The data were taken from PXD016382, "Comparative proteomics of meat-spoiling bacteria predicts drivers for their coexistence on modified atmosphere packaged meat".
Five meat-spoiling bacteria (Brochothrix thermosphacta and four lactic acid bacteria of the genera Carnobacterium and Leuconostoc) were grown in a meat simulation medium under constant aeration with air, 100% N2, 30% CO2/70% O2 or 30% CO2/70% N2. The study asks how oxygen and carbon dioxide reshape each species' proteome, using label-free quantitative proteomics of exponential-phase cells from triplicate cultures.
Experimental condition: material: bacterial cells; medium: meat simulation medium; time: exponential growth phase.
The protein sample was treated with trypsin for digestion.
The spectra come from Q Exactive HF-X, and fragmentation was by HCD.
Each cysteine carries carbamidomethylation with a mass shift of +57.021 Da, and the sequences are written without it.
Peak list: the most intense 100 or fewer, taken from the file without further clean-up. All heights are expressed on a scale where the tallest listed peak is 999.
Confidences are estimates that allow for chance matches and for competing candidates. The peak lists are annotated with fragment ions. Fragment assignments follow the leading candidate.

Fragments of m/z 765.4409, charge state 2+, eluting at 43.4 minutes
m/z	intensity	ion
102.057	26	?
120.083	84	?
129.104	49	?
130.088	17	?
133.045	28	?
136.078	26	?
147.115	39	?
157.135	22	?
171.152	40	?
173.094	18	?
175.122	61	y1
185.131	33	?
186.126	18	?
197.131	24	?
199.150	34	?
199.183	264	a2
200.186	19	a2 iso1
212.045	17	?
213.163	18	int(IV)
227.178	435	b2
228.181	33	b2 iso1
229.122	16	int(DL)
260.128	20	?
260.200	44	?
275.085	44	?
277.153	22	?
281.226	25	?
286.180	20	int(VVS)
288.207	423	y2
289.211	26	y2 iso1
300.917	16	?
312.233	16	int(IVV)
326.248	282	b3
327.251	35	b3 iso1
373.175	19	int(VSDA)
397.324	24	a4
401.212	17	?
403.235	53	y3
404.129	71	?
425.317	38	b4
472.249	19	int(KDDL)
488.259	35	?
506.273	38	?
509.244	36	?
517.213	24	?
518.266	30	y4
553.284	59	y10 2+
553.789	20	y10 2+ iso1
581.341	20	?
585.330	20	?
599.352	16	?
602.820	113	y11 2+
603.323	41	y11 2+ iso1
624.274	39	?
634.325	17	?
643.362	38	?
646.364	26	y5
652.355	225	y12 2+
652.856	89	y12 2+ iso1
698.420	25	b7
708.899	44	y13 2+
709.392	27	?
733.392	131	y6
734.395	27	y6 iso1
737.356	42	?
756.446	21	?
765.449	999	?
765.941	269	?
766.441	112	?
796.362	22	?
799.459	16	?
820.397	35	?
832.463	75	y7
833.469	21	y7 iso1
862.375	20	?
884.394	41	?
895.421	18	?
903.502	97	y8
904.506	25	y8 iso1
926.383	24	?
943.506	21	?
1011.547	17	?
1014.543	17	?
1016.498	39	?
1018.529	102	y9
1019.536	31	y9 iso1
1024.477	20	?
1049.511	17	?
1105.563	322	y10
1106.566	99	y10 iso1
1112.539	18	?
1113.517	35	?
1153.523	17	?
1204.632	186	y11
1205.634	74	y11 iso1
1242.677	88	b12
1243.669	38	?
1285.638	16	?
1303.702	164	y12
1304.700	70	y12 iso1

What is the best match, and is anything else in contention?
IIVVSDAVSKDDLR (confident)

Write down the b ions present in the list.
b2, b3, b4, b7 and b12.

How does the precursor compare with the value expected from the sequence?
Theoretical m/z = 765.4303, thus error = +13.8 ppm.

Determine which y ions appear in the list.
y1, y2, y3, y4, y5, y6, y7, y8, y9, y10, y11, y12 and y13.

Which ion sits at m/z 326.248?
That's b3 at m/z 326.248, in other words the first 3 residues (IIV), charge 1+.